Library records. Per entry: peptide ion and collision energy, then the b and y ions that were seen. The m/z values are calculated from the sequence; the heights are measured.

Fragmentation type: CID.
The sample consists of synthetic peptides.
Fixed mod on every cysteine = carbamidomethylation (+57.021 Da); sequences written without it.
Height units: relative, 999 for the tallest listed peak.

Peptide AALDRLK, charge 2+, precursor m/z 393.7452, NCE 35
143.081 180 b_2
147.113 110 y_1
256.166 60 b_3
260.197 30 y_2
322.708 999 y_5(2+)
358.227 649 y_6(2+)
371.193 230 b_4
416.298 350 y_3
527.294 80 b_5
531.325 440 y_4
640.378 250 b_6
644.409 709 y_5
715.446 50 y_6

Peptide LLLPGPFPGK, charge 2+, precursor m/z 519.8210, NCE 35
227.175 420 b_2
301.187 60 y_3
340.259 350 b_3
350.195 30 y_7(2+)
406.737 310 y_8(2+)
602.330 20 y_6
699.382 999 y_7
738.455 60 b_7
812.466 260 y_8

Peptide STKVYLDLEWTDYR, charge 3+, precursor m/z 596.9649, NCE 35
175.119 20 y_1
189.087 10 b_2
277.632 30 y_4(2+)
317.182 130 b_3
338.182 360 y_2
346.703 10 b_6(2+)
370.672 519 y_5(2+)
404.216 50 b_7(2+)
416.250 40 b_4
435.193 110 y_6(2+)
453.209 460 y_3
460.758 250 b_8(2+)
491.735 110 y_7(2+)
525.279 649 b_9(2+)
549.249 60 y_8(2+)
554.257 929 y_4
579.314 669 b_5
605.791 60 y_9(2+)
618.319 579 b_10(2+)
668.843 470 b_11(2+)
687.322 30 y_10(2+)
692.398 140 b_6
726.356 210 b_12(2+)
736.856 40 y_11(2+)
740.336 999 y_5
800.904 20 y_12(2+)
807.425 270 b_7
851.428 110 y_13(2+)
869.379 230 y_6
920.509 230 b_8
982.463 20 y_7
1049.551 410 b_9

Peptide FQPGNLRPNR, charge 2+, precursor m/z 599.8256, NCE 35
175.119 30 y_1
276.134 150 b_2
385.225 10 y_6(2+)
386.215 210 y_3
413.736 10 y_7(2+)
462.262 999 y_8(2+)
526.291 60 y_9(2+)
542.316 30 y_4
655.400 20 y_5
769.443 20 y_6
813.437 170 b_7
826.464 20 y_7
923.517 300 y_8
1024.532 130 b_9
1051.576 10 y_9

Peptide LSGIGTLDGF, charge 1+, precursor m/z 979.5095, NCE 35
338.135 20 y_3
371.229 70 b_4
428.250 60 b_5
451.219 60 y_4
529.298 200 b_6
552.266 110 y_5
609.288 410 y_6
642.382 310 b_7
722.372 270 y_7
757.409 969 b_8
779.393 999 y_8
814.430 200 b_9
866.425 160 y_9

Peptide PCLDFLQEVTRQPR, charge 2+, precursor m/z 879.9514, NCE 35
258.091 20 b_2
272.172 30 y_2
371.175 20 b_3
400.230 30 y_3
443.249 10 y_7(2+)
486.202 90 b_4
556.331 20 y_4
563.820 20 y_9(2+)
633.270 40 b_5
637.354 999 y_10(2+)
657.379 20 y_5
680.340 20 b_11(2+)
694.868 30 y_11(2+)
744.369 40 b_12(2+)
746.354 50 b_6
751.410 60 y_12(2+)
756.448 80 y_6
792.896 30 b_13(2+)
831.425 50 y_13(2+)
1003.455 40 b_8
1013.549 20 y_8
1102.524 20 b_9
1126.633 10 y_9
1273.701 20 y_10
1359.673 60 b_11
1487.731 50 b_12
1584.784 30 b_13

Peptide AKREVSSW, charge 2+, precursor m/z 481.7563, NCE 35
200.139 44 b_2
205.097 999 y_1
292.129 755 y_2
336.195 89 b_6(2+)
356.240 266 b_3
379.161 200 y_3
379.711 599 b_7(2+)
382.190 44 y_6(2+)
446.238 289 y_7(2+)
584.352 999 b_5
607.272 22 y_5
671.383 422 b_6
758.416 733 b_7
763.373 333 y_6

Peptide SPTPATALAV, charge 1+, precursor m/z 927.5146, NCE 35
286.140 11 b_3
454.230 278 b_5
474.292 22 y_5
555.277 111 b_6
626.314 266 b_7
642.382 533 y_7
739.398 755 b_8
743.430 78 y_8
810.436 999 b_9

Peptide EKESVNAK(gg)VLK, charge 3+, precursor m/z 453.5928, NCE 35
129.576 80 b_2(2+)
147.113 539 y_1
258.145 30 b_2
260.197 679 y_2
287.148 40 b_5(2+)
301.205 130 y_4(2+)
336.724 420 y_5(2+)
344.169 30 b_6(2+)
359.265 789 y_3
379.688 70 b_7(2+)
387.187 60 b_3
393.745 999 y_6(2+)
443.279 120 y_7(2+)
474.219 70 b_4
486.795 150 y_8(2+)
500.757 130 b_8(2+)
550.291 310 b_9(2+)
551.317 190 y_9(2+)
573.288 120 b_5
601.403 569 y_4
606.833 689 b_10(2+)
615.364 150 y_10(2+)
672.440 430 y_5
687.331 80 b_6
758.368 50 b_7
786.483 290 y_6

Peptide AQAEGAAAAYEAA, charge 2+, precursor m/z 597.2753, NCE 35
200.103 58 b_2
271.140 77 b_3
290.135 173 y_3
400.183 192 b_4
453.198 787 y_4
457.204 77 b_5
524.235 979 y_5
528.241 519 b_6
666.309 596 y_7
670.315 979 b_8
737.346 77 y_8
741.353 999 b_9
794.368 307 y_9
904.416 596 b_10
923.411 115 y_10
994.448 19 y_11
1033.458 442 b_11
1104.496 58 b_12

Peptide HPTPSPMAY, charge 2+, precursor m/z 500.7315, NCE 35
182.081 410 y_1
235.119 70 b_2
253.118 190 y_2
309.156 30 b_6(2+)
336.167 20 b_3
374.676 80 b_7(2+)
410.195 589 b_8(2+)
481.212 140 y_4
520.251 130 b_5
665.296 20 y_6
748.345 390 b_7
766.344 20 y_7
819.382 999 b_8

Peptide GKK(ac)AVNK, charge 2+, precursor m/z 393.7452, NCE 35
147.113 999 y_1
186.124 370 b_2
214.137 120 b_4(2+)
216.134 160 y_4(2+)
261.156 380 y_2
263.671 80 b_5(2+)
301.187 420 y_5(2+)
320.692 230 b_6(2+)
356.229 969 b_3
360.224 290 y_3
365.235 529 y_6(2+)
427.266 290 b_4
431.261 759 y_4
526.335 430 b_5
601.367 899 y_5
640.378 839 b_6
729.462 10 y_6